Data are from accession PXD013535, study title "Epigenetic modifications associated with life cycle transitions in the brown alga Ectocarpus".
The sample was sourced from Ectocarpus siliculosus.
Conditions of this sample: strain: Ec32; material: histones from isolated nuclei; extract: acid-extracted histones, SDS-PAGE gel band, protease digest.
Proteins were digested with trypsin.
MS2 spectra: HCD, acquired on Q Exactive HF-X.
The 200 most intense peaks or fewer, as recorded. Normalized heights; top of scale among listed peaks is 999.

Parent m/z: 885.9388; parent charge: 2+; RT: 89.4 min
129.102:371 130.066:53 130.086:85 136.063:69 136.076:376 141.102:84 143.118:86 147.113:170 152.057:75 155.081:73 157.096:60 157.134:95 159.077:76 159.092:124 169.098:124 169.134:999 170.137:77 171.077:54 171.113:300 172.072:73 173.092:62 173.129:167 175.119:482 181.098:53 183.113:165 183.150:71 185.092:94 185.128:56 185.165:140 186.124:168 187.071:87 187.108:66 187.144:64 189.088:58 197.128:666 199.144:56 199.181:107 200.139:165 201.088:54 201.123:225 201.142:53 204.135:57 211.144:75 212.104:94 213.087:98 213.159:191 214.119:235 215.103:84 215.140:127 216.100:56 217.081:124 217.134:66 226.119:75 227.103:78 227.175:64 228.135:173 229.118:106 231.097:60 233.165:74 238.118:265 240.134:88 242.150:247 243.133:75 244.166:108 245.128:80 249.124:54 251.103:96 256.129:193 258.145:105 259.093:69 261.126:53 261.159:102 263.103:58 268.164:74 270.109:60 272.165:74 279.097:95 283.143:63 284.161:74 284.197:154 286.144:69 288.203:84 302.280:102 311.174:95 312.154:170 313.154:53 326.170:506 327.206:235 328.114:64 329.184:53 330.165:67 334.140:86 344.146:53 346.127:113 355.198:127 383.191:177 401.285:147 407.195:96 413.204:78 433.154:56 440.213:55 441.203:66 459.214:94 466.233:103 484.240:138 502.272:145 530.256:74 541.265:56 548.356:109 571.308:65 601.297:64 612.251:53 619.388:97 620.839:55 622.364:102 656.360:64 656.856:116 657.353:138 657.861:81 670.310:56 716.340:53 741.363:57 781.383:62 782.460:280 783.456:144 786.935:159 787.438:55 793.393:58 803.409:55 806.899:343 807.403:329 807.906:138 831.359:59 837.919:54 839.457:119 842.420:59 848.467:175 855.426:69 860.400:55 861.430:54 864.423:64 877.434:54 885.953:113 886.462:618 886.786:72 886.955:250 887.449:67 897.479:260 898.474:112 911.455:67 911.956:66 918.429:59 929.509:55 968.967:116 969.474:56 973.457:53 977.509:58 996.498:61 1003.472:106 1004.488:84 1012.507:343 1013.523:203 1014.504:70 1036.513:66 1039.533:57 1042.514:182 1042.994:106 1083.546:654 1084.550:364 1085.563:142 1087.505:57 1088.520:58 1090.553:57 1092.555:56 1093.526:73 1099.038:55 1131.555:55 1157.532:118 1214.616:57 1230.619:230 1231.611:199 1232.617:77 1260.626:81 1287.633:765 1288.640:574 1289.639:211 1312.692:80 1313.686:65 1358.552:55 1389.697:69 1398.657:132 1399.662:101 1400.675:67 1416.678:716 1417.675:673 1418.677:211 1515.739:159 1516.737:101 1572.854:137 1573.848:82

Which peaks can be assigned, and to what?
1287.633 -> y_11, 1416.678 -> y_12, 1417.675 -> y_12 13C, 1083.546 -> y_9, 1288.640 -> y_11 13C, 326.170 -> PVE internal, 175.119 -> y_1, 136.076 -> immonium Y, 1084.550 -> y_9 13C, 806.899 -> y_14^2, 1012.507 -> y_8, 807.403 -> y_14^2 13C, 782.460 -> y_6, 238.118 -> b_3-H2O, 897.479 -> y_7, 1230.619 -> y_10, 1418.677 -> y_12 13C2, 1289.639 -> y_11 13C2, 256.129 -> b_3, 383.191 -> PVEG internal, 228.135 -> a_3, 1515.739 -> y_13, 401.285 -> y_3, 484.240 -> b_5, 807.906 -> y_14^2 13C2, 1398.657 -> y_12-H2O, 355.198 -> b_4, 898.474 -> y_7 13C, 548.356 -> y_4, 466.233 -> b_5-H2O, 1399.662 -> y_12-H2O 13C, 1516.737 -> y_13 13C, 619.388 -> y_5, 334.140 -> EGF internal, 288.203 -> y_2, 413.204 -> SPVE internal, 159.077 -> b_2, 530.256 -> PVEGF internal, 284.161 -> SPV internal, 1400.675 -> y_12-H2O 13C2, 601.297 -> PVEGFA internal, 741.363 -> b_8-H2O, 541.265 -> b_6, 670.310 -> b_7-H2O, 877.434 -> prec-NH3^2

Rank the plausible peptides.
ASPVEGFADDYAFLIR (confidence 99%)

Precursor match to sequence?
The calculated m/z is 885.9385, so the error is +0.3 ppm.

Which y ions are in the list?
y1, y2, y3, y4, y5, y6, y7, y8, y9, y10, y11, y12, y13 and y14.